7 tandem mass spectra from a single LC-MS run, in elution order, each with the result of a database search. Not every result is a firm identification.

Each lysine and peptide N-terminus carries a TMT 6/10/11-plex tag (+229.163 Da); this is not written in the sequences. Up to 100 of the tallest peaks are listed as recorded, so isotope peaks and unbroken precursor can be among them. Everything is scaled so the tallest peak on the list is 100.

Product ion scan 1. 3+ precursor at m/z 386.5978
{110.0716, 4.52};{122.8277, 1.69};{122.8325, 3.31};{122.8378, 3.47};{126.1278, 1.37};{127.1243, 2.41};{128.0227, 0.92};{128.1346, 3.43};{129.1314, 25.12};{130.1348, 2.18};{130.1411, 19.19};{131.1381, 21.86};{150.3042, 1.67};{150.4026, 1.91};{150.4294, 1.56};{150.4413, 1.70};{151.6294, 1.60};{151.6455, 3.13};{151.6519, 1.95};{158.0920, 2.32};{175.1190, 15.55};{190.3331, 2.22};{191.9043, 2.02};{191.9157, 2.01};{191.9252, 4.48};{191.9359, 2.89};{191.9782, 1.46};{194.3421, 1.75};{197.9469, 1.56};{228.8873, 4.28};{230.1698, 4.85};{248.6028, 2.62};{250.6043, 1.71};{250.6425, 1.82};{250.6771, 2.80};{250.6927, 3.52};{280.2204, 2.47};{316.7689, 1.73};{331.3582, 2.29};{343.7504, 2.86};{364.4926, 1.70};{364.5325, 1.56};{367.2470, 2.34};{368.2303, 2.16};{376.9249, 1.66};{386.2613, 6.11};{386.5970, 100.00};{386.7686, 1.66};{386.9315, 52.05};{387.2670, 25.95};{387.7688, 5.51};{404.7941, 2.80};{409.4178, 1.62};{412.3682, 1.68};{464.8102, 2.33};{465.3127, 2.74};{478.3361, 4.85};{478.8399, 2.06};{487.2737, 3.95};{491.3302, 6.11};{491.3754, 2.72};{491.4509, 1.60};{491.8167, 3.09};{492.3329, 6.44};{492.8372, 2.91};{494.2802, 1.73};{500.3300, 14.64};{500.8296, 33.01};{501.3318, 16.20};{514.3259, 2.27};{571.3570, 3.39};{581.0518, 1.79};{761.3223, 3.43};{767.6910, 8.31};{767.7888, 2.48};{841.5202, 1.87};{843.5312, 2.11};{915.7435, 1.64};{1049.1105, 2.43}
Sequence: unidentified

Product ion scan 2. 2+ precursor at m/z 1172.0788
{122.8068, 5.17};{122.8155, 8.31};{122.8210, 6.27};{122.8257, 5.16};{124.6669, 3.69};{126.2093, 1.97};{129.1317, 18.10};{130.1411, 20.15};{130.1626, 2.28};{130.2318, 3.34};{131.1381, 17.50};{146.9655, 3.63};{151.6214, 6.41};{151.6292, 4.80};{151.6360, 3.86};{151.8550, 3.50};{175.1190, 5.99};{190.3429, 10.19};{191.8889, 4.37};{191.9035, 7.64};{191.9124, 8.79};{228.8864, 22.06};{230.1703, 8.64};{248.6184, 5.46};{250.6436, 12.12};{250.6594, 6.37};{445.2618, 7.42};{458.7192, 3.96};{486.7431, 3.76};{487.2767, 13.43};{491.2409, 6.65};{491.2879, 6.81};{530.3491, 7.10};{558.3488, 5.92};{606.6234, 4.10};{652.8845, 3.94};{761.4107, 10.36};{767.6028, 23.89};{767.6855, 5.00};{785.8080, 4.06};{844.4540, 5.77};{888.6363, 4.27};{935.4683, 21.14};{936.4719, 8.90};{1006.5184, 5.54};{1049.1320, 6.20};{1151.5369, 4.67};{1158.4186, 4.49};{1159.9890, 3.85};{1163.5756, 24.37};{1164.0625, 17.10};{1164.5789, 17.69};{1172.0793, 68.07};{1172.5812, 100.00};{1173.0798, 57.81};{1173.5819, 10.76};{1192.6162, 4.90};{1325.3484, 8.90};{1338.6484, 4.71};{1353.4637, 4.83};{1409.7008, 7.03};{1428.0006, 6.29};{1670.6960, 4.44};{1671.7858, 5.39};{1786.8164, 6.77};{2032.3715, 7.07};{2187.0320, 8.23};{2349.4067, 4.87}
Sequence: TNLGNNYSVTDYGGQIQNR [80%]
Annotation:
175.1190  y1
935.4683  y8
1151.5369  y10
445.2618  b2
558.3488  b3
1006.5184  b7
1192.6162  b9
530.3491  a3
1163.5756  p-NH3(2+)
1172.0793  p(2+)
230.1703  tag ion
129.1317  tag reporter
130.1411  tag reporter
131.1381  tag reporter
936.4719  y8 iso1
1172.5812  p(2+) iso1
1173.0798  p(2+) iso2
1173.5819  p(2+) iso3

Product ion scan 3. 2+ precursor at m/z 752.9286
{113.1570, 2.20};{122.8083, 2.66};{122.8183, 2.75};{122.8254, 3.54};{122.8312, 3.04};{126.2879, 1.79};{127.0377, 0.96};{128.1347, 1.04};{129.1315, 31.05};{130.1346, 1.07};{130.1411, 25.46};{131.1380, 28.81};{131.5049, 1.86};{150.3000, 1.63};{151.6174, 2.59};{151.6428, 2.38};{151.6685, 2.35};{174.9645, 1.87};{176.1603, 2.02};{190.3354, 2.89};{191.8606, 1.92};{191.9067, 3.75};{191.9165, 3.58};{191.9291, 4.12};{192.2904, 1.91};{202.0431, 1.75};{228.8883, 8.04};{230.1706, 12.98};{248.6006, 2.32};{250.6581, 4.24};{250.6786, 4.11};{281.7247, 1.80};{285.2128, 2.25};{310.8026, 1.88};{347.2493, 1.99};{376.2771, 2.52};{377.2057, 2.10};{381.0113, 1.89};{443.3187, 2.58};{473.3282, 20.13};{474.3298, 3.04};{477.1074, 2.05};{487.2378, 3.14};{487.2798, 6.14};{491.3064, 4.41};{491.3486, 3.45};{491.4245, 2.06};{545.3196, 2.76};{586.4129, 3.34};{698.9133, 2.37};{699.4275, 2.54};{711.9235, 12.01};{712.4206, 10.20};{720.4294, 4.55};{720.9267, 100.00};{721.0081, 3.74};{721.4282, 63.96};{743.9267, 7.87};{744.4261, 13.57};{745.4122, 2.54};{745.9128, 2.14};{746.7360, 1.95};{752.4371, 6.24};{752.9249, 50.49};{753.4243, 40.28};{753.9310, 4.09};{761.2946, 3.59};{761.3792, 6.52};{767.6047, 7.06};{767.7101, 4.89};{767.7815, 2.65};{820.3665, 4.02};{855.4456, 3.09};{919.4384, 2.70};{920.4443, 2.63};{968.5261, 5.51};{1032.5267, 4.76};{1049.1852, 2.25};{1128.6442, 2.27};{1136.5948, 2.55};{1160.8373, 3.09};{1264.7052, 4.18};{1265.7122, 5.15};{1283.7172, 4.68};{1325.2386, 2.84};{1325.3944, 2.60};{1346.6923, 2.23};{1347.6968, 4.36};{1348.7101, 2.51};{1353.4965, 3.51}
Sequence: unknown

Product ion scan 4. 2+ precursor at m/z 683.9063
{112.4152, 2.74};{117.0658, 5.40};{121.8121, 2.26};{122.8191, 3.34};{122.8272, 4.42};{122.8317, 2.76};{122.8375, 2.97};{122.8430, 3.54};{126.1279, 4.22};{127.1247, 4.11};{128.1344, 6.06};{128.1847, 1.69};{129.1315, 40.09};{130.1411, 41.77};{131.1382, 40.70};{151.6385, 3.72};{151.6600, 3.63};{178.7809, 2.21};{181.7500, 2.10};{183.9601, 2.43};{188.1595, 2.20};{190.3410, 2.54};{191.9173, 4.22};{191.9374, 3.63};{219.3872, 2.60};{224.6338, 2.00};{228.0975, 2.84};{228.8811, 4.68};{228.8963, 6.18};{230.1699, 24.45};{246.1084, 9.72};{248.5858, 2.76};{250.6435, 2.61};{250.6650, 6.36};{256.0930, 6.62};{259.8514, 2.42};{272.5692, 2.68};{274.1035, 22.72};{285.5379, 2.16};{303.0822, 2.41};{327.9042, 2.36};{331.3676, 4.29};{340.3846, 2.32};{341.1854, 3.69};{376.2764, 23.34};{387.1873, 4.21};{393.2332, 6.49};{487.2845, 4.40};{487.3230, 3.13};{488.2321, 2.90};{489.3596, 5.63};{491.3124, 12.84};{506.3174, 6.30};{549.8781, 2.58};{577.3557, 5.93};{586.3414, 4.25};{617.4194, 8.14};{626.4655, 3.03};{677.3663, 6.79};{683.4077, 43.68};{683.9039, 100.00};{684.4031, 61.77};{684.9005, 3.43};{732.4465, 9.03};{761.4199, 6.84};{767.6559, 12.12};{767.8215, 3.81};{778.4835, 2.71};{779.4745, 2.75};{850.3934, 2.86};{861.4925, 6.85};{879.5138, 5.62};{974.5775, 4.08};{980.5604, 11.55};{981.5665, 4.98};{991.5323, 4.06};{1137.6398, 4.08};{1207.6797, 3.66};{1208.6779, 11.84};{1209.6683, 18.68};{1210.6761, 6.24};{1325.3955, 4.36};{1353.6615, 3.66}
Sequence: YLAIGEDK [90%]
PTMs: only the fixed ones
Precursor error: +5.2 ppm
Bonds covered: 5 of 7
Annotation:
376.2764  y1
677.3663  y4
861.4925  y6
974.5775  y7
393.2332  b1
506.3174  b2
577.3557  b3
991.5323  b7
683.9039  p(2+)
230.1699  tag ion
126.1279  tag reporter
127.1247  tag reporter
128.1344  tag reporter
129.1315  tag reporter
130.1411  tag reporter
131.1382  tag reporter
684.4031  p(2+) iso1
684.9005  p(2+) iso2

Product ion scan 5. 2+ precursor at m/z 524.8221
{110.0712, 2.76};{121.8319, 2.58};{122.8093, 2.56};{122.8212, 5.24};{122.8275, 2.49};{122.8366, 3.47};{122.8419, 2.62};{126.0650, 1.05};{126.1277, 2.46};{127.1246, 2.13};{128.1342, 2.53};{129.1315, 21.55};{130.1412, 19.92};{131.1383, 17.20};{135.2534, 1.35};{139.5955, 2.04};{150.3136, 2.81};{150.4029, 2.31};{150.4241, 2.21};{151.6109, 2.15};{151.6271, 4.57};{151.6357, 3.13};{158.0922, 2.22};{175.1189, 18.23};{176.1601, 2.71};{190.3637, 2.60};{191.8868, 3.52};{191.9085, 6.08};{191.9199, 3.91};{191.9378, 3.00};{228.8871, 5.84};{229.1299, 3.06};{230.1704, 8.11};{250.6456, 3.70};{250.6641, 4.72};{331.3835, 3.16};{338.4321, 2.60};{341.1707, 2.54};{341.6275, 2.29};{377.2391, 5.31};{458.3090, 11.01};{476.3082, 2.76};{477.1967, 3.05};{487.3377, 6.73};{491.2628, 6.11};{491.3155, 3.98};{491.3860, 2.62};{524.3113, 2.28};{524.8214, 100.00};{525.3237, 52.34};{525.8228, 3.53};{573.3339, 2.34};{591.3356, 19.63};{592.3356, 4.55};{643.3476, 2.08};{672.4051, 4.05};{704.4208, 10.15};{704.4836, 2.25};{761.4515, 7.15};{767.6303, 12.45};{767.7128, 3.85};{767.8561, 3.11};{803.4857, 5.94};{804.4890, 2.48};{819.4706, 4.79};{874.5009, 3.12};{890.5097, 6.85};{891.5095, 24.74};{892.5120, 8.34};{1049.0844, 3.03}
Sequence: FVDIVAR [90%]
PTMs: only the fixed ones
Precursor error: +1.6 ppm
Bonds covered: 6 of 6
Annotation:
175.1189  y1
458.3090  y4
573.3339  y5
672.4051  y6
377.2391  b1
476.3082  b2
591.3356  b3
704.4208  b4
803.4857  b5
158.0922  y1-NH3
229.1299  y2-NH3
524.8214  p(2+)
230.1704  tag ion
126.1277  tag reporter
127.1246  tag reporter
128.1342  tag reporter
129.1315  tag reporter
130.1412  tag reporter
131.1383  tag reporter
525.3237  p(2+) iso1
525.8228  p(2+) iso2
592.3356  b3 iso1
804.4890  b5 iso1

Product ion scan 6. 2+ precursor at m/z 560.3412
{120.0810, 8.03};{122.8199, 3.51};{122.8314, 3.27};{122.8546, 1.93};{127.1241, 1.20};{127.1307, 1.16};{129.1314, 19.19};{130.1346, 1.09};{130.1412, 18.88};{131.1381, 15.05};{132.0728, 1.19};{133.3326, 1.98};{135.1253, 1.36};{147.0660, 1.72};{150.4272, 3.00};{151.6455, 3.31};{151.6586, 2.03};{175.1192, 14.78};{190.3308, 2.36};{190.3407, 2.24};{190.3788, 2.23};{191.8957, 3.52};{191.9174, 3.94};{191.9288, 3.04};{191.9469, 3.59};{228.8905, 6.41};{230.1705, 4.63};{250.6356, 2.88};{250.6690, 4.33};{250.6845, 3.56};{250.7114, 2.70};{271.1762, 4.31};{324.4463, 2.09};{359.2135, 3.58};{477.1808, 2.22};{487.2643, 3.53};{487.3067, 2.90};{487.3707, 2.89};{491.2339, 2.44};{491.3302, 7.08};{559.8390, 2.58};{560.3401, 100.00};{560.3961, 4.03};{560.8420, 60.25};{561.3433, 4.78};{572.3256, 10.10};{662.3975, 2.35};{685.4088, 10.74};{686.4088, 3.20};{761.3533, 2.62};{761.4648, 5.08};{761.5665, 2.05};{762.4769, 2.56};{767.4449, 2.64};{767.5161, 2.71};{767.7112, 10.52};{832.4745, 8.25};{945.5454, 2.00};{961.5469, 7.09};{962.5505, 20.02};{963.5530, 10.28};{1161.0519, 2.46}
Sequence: EVNLFLR [90%]
PTMs: only the fixed ones
Precursor error: +2.5 ppm
Bonds covered: 6 of 6
Annotation:
175.1192  y1
662.3975  y5
761.4648  y6
359.2135  b1
572.3256  b3
685.4088  b4
832.4745  b5
271.1762  y2-NH3
560.3401  p(2+)
120.0810  F immonium
230.1705  tag ion
127.1241  tag reporter
127.1307  tag reporter
129.1314  tag reporter
130.1346  tag reporter
130.1412  tag reporter
131.1381  tag reporter
560.8420  p(2+) iso1
561.3433  p(2+) iso2
686.4088  b4 iso1

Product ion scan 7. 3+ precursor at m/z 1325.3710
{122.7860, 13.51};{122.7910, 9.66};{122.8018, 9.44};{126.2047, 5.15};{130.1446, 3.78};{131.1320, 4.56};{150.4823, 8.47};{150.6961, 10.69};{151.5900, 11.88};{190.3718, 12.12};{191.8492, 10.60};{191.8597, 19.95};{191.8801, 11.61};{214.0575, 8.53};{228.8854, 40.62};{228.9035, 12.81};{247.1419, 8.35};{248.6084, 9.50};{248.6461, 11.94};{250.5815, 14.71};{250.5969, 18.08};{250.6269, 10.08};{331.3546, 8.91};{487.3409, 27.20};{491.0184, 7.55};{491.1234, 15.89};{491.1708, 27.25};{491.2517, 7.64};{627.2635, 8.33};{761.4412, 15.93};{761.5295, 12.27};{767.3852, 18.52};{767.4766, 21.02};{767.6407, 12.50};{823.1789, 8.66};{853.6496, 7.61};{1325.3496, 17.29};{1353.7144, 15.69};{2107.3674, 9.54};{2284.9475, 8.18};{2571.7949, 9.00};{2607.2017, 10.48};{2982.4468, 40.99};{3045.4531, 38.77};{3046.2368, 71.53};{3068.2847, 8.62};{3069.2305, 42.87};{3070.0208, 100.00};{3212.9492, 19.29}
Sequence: unidentified

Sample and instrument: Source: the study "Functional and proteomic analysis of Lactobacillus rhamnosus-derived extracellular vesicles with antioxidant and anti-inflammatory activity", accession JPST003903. The material is from Lacticaseibacillus rhamnosus. The protease used was trypsin. Precursors were fragmented using HCD.